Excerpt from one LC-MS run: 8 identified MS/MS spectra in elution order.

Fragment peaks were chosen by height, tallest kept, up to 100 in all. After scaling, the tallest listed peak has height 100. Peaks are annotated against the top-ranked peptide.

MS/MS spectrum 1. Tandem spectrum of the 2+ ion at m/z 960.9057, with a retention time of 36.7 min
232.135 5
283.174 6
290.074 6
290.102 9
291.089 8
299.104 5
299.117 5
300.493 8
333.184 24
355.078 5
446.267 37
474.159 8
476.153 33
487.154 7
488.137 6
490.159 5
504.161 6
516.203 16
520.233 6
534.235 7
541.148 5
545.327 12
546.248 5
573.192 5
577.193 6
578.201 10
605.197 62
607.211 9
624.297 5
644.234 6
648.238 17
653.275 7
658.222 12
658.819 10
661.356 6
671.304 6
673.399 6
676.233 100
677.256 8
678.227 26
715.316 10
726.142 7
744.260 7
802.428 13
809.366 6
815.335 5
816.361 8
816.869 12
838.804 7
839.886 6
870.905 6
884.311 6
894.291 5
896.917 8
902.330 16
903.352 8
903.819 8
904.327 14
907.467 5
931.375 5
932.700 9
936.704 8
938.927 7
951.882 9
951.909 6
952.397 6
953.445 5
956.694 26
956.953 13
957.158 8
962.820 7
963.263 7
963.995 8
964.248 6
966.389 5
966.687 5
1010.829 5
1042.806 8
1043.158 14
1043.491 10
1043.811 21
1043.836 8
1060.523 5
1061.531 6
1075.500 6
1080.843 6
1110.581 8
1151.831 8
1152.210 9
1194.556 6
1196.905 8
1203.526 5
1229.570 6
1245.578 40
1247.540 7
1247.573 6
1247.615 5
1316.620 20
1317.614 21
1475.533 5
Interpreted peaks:
232.135 → y2
333.184 → y3
446.267 → y4
545.327 → y5
673.399 → y6
802.428 → y7
1245.578 → y11
1316.620 → y12
658.819 → y12 2+
816.361 → y14 2+
290.074 → b2
476.153 → b3
605.197 → b4
676.233 → b5
902.330 → b7
1475.533 → b12
658.222 → b5-H2O
884.311 → b7-H2O
648.238 → a5
951.909 → precursor-H2O 2+
952.397 → precursor-NH3 2+
516.203 → internal EWEA
573.192 → internal PEGC[Carbamidomethyl]E
816.869 → y14 2+ M+1
1317.614 → y12 M+1
Peptide matches:
1. C[Carbamidomethyl]EWEAPEGC[Carbamidomethyl]EQVLTGR	very strong, 99%
Modifications: carbamidomethylation on C1 and carbamidomethylation on C9

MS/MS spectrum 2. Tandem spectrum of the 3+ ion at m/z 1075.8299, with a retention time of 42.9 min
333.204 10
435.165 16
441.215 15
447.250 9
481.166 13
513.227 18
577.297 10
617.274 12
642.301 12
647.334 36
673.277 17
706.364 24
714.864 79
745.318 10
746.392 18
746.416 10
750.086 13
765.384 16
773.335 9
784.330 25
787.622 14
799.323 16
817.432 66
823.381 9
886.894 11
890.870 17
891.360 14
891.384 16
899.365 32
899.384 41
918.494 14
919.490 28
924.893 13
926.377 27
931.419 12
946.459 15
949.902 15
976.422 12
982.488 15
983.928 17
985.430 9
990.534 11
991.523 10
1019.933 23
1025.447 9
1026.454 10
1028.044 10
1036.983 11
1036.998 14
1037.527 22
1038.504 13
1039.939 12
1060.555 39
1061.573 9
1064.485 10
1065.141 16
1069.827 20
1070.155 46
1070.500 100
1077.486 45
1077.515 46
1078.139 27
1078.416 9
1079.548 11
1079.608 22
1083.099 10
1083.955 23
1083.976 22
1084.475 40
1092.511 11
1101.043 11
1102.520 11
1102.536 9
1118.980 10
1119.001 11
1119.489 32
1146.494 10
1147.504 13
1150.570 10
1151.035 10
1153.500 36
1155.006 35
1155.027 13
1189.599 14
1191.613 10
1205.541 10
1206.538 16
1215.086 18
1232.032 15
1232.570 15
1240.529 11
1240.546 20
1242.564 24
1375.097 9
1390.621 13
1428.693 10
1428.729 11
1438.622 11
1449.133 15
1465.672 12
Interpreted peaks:
447.250 → y4
647.334 → y6
746.416 → y7
817.432 → y8
918.494 → y9
1060.555 → y11
1189.599 → y12
1428.729 → y15
714.864 → y15 2+
765.384 → y16 2+
1036.998 → y21 2+
1101.043 → y22 2+
1150.570 → y23 2+
926.377 → b8
1025.447 → b9
513.227 → b9 2+
1153.500 → b10
1438.622 → b13
784.330 → b14 2+
899.384 → b16 2+
1119.001 → b21 2+
1240.546 → b24 2+
706.364 → y15-NH3 2+
1092.511 → y22-NH3 2+
1232.570 → b11-H2O
617.274 → b11-NH3 2+
890.870 → b16-NH3 2+
1232.032 → b24-NH3 2+
1069.827 → precursor-H2O 3+
1070.155 → precursor-NH3 3+
1026.454 → b9 M+1
Peptide matches:
1. SDEETHVQVQPSTEETPAAEAATAVAENSVK	strong, 90%
Modifications: none

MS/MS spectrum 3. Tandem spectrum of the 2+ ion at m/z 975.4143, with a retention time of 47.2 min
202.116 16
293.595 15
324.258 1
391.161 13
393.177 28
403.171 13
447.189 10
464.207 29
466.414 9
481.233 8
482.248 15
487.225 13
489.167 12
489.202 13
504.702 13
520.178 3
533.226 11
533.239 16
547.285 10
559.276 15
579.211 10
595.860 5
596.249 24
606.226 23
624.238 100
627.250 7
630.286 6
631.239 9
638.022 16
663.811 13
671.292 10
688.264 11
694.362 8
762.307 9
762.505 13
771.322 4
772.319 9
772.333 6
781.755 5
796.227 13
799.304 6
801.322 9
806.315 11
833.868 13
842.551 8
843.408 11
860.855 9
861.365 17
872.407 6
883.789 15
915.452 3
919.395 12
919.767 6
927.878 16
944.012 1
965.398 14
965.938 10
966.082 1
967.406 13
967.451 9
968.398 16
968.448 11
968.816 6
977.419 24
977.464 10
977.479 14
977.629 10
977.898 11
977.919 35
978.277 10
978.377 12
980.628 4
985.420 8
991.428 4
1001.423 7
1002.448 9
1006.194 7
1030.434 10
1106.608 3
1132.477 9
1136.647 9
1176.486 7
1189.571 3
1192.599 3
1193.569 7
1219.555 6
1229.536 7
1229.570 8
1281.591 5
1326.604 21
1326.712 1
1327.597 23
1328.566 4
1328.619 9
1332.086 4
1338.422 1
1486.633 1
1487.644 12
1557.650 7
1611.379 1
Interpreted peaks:
771.322 → y6
985.420 → y8
1132.477 → y9
1229.536 → y10
1326.604 → y11
663.811 → y11 2+
1486.633 → y12
1557.650 → y13
860.855 → y14 2+
393.177 → b3
464.207 → b4
624.238 → b5
965.398 → b8
967.406 → y8-H2O
968.398 → y8-NH3
447.189 → b4-NH3
606.226 → b5-H2O
801.322 → b7-NH3
202.116 → a2
1327.597 → y11 M+1
Peptide matches:
1. TQYAC[Carbamidomethyl]PPFDVTEC[Carbamidomethyl]SFK	very strong, 99%
Modifications: carbamidomethylation on C5 and carbamidomethylation on C13

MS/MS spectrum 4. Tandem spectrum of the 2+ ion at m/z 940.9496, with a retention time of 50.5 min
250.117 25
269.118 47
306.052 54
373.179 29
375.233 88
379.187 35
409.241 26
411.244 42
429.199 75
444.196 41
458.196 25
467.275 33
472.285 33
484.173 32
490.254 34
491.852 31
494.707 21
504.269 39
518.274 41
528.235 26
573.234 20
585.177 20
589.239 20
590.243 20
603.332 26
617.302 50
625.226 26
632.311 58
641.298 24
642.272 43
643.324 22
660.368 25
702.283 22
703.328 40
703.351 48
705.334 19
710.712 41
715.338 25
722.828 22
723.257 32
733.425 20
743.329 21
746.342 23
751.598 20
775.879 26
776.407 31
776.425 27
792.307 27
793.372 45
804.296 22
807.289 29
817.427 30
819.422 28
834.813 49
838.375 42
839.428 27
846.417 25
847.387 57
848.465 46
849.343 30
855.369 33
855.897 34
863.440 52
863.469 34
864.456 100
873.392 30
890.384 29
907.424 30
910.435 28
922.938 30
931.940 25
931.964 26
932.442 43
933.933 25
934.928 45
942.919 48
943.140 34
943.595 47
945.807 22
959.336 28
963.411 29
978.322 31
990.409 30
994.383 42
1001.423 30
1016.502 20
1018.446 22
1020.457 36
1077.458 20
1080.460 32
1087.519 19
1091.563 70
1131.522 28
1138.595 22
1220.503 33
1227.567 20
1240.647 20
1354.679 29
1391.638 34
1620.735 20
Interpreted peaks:
375.233 → y3
490.254 → y4
603.332 → y5
863.469 → y7
1138.595 → y9
855.897 → y17 2+
528.235 → b7
642.272 → b9
743.329 → b10
890.384 → b11
1018.446 → b12
1391.638 → b15
846.417 → y7-NH3
847.387 → y17-NH3 2+
1001.423 → b12-NH3
931.964 → precursor-H2O 2+
932.442 → precursor-NH3 2+
Peptide matches:
1. VADGGGAGGTFQPYLDSLR	strong, 90%
Modifications: none

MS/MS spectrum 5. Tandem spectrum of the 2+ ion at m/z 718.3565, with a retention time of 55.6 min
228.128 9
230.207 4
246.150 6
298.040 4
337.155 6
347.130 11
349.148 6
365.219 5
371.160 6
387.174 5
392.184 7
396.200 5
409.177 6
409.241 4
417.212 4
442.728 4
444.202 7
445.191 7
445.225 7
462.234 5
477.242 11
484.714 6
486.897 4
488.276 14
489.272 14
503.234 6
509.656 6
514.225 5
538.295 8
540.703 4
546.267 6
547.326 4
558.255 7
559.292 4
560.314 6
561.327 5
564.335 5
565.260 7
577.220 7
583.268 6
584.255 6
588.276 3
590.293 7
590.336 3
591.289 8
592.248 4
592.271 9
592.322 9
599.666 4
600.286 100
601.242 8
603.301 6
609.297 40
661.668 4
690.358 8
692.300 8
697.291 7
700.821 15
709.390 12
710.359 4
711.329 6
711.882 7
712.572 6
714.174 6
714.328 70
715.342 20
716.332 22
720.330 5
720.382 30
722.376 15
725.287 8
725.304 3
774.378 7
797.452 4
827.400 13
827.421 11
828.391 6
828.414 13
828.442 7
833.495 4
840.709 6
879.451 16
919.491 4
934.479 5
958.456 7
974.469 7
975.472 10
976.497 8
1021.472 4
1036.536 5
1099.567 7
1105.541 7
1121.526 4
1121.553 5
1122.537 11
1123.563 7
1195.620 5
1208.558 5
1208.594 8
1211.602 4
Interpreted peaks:
246.150 → y2
503.234 → y4
600.286 → y5
714.328 → y6
827.421 → y7
974.469 → y8
1121.553 → y9
1208.594 → y10
228.128 → b2
462.234 → b4
609.297 → b5
722.376 → b6
583.268 → y5-NH3
697.291 → y6-NH3
349.148 → y6-NH3 2+
591.289 → b5-H2O
592.271 → b5-NH3
Peptide matches:
1. NLSFFLNPPC[Carbamidomethyl]AR	very strong, 99%
Modifications: carbamidomethylation on C10

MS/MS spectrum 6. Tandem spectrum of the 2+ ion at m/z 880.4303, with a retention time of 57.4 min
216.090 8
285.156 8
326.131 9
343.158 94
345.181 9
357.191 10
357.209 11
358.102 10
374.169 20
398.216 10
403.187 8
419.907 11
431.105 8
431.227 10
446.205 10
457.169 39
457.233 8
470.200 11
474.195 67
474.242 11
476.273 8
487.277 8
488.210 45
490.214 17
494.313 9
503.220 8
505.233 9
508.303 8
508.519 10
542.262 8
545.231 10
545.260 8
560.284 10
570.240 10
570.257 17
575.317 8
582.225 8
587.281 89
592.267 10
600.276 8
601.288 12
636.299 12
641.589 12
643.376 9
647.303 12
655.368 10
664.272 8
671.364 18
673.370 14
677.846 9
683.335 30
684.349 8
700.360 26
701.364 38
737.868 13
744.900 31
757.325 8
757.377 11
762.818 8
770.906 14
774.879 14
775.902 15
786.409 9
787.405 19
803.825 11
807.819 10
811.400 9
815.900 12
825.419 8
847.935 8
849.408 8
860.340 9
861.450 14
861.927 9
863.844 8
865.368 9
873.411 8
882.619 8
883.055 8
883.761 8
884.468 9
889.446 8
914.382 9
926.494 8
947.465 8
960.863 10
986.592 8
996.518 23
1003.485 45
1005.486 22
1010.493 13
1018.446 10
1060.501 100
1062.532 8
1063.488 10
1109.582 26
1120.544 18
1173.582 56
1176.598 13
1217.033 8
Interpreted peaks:
508.303 → y4
671.364 → y5
889.446 → y7
1003.485 → y9
1060.501 → y10
1173.582 → y11
343.158 → b3
474.195 → b4
587.281 → b5
700.360 → b6
757.377 → b7
1018.446 → b10
1109.582 → y11-CH4SO
326.131 → b3-NH3
457.169 → b4-NH3
570.257 → b5-NH3
683.335 → b6-NH3
374.169 → internal EMI
488.210 → internal NEMI
Peptide matches:
1. VNEMIIGGGM[Oxidation]AYTFLK	very strong, 98%
Modifications: oxidation on M10

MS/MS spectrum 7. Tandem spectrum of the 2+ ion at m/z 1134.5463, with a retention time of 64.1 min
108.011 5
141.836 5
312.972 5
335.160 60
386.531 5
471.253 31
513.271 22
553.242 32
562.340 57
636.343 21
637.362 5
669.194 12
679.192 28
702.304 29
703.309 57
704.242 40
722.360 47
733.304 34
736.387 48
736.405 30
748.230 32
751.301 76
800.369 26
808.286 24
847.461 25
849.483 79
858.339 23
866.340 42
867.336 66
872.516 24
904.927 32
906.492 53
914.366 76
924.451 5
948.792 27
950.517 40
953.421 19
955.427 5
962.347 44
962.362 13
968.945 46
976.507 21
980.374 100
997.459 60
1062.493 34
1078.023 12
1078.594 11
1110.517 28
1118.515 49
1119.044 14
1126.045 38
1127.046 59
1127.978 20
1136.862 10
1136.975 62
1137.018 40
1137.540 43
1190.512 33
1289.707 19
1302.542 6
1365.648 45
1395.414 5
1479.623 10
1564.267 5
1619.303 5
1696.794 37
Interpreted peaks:
736.405 → y6
849.483 → y7
950.517 → y8
1078.594 → y9
751.301 → b6
866.340 → b7
980.374 → b8
1190.512 → b10
471.253 → y4-NH3
636.343 → y11-NH3 2+
733.304 → b6-H2O
962.362 → b8-H2O
1126.045 → precursor-NH3 2+
Peptide matches:
1. YLEDTEDNPIQTITFNINK	strong, 90%
Modifications: none

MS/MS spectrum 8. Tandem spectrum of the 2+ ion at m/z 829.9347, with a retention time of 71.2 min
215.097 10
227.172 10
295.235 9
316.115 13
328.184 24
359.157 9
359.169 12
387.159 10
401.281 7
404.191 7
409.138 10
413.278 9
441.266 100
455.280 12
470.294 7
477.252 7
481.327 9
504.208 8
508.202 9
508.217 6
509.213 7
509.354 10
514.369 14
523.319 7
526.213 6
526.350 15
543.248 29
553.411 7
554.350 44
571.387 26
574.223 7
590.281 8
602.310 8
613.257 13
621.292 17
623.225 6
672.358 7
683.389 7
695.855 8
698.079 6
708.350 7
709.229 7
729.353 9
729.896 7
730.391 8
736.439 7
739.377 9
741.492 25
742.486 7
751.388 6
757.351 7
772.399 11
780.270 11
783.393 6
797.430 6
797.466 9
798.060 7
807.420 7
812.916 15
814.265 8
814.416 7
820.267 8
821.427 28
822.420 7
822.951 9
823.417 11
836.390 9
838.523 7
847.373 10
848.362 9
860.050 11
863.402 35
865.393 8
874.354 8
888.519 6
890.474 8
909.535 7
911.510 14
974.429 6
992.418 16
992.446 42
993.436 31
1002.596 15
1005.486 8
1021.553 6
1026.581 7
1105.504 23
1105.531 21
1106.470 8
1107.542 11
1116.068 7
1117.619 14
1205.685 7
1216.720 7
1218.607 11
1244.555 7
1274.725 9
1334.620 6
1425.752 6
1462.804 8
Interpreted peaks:
508.217 → y4
621.292 → y5
863.402 → y7
992.446 → y8
1105.531 → y9
1218.607 → y10
227.172 → b2
441.266 → b4
554.350 → b5
359.169 → y3-H2O
974.429 → y8-H2O
708.350 → y12-NH3 2+
1021.553 → b9-NH3
821.427 → precursor-NH3 2+
328.184 → internal LVD
Peptide matches:
1. ILVDILENQLMDSR	very strong, 99%
Modifications: none

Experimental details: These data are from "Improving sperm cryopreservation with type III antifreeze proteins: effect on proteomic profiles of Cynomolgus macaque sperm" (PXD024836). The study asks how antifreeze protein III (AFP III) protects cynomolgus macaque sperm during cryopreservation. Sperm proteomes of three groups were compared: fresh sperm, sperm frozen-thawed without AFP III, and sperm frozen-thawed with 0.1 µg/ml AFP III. Recorded for this sample: organism: Macaca fascicularis; material: sperm. For digestion, trypsin was used. Source instrument: timsTOF Pro.